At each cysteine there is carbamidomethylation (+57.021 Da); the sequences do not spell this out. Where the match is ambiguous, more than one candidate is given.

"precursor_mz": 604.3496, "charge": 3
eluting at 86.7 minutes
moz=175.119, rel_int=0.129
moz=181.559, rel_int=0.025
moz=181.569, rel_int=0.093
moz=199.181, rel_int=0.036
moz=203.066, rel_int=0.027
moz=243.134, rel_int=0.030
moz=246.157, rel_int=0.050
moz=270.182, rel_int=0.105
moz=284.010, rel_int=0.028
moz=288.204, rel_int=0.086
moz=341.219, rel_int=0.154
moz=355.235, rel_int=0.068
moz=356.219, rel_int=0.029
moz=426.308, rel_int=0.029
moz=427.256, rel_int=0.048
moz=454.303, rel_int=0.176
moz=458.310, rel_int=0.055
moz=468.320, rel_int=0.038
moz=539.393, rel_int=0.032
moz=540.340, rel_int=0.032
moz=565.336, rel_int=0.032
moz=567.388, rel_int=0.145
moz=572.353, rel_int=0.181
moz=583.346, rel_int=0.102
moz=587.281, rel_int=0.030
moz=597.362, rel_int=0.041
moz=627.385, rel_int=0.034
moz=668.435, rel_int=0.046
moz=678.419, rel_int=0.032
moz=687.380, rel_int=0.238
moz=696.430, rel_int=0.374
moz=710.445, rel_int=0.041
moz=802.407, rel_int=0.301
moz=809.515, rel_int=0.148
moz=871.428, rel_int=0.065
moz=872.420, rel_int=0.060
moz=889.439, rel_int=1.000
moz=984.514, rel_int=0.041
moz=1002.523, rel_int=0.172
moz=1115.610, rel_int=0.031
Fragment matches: 175.119 y1; 203.066 internal-SD; 243.134 internal-IE; 270.182 b2; 288.204 y2; 341.219 b3; 355.235 internal-K[+42.0106]AL; 356.219 internal-LIE; 426.308 a4; 427.256 internal-ALIE; 454.303 b4; 458.310 y3; 468.320 internal-K[+42.0106]ALI; 539.393 a5; 567.388 b5; 572.353 y4; 668.435 a6; 678.419 b6-H2O; 687.380 y5; 696.430 b6; 802.407 y6; 809.515 b7; 871.428 y7-H2O; 872.420 y7-NH3; 889.439 y7; 984.514 y8-H2O; 1002.523 y8; 1115.610 y9
Best match: VK[+42.0106]ALIELLSDDNK[+42.0106]IR
Reliability: 0.85
Also possible: none found
Modified residues: acetylation on K2 and acetylation on K13
Precursor mass error: +3.8 ppm
Share of listed intensity explained: 88%
Backbone bonds with an ion: 13 of 14
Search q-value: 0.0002
Protein: Epsin-3 (ENT3, P47160)
Protein positions: 140-154
Organism: Saccharomyces cerevisiae
Order not fixed by the main ion series: V1-K2

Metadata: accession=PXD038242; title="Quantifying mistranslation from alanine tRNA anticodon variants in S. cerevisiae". The sample under study is from Saccharomyces cerevisiae. The sample: material: cells; medium: medium lacking leucine and uracil. Digestion enzyme: trypsin. Tandem mass spectra were obtained on Orbitrap Eclipse by means of HCD fragmentation.